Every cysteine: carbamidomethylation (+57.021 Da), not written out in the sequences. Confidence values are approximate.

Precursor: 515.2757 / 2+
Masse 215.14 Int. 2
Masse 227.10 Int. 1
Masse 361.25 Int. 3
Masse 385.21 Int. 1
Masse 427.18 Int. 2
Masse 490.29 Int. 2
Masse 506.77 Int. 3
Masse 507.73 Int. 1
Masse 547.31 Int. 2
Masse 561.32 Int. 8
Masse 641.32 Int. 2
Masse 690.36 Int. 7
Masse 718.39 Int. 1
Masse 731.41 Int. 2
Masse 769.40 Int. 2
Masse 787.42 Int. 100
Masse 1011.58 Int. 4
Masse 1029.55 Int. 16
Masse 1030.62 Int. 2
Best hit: ELPEAEK(hib)K, 0.85
Modifications: hydroxyisobutyrylation on K7; Calculated mass: 1028.5390 Da; From protein: Transcription factor A, mitochondrial (Tfam, P40630); Residues: 89-96; Protein's organism: Mus musculus; Neutral mass: 1028.537 Da
Peaks accounted for:
mz,ion
215.14,a2
227.10,internal-PE
361.25,y2
385.21,y6-H2O^2
427.18,internal-PEAE
490.29,y3
561.32,y4
641.32,internal-PEAEK(hib)
690.36,y5
769.40,y6-H2O
787.42,y6
1029.55,precursor

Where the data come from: Origin (species): Mus musculus. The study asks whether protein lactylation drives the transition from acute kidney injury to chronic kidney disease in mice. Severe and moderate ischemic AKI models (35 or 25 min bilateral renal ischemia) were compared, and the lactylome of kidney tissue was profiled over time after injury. Sample conditions: material: kidney. The sample was digested using trypsin. Instrument: timsTOF Pro. Peaks come from MaxQuant's processed lists, in which most multiply charged fragments are given as 1+.